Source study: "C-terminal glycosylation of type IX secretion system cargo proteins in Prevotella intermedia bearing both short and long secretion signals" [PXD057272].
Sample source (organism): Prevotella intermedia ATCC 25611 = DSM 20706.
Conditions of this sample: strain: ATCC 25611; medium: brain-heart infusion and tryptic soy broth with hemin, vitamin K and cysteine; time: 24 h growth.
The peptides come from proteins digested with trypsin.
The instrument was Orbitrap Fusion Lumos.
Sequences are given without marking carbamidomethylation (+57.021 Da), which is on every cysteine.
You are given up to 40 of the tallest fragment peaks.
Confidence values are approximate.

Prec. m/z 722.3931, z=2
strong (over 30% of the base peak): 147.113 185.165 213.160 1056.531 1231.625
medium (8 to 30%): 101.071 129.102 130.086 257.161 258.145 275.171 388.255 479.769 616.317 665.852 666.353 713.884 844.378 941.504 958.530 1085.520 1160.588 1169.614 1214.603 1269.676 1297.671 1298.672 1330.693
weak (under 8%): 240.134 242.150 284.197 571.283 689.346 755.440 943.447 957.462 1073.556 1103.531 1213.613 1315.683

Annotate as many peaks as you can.
147.11: y1 | 275.17: y2 | 388.26: y3 | 689.35: y6 | 958.53: y8 | 479.77: y8++ | 1073.56: y9 | 1160.59: y10 | 1231.63: y11 | 616.32: y11++ | 1330.69: y12 | 665.85: y12++ | 213.16: b2 | 284.20: b3 | 755.44: b7 | 941.50: b9 | 1056.53: b10 | 1169.61: b11 | 1297.67: b12 | 129.10: y1-H2O | 130.09: y1-NH3 | 257.16: y2-H2O | 258.15: y2-NH3 | 1213.61: y11-H2O | 1214.60: y11-NH3 | 185.17: a2 | 1269.68: a12 | 713.88: precursor-NH3++ | 242.15: LQ internal | 101.07: imm Q | 666.35: y12++ isotope | 1298.67: b12 isotope

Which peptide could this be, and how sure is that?
IVASDLRGEDLQK 99%

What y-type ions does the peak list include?
y1, y2, y3, y6, y8, y9, y10, y11 and y12.

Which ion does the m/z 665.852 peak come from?
m/z 665.852 = y12++; the last 12 residues (VASDLRGEDLQK), charge 2+.

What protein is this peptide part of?
Thioredoxin (CTM62_03315, A0A2D3L5P3), residues 261 to 273 (not unique: other genes encoding it, 12).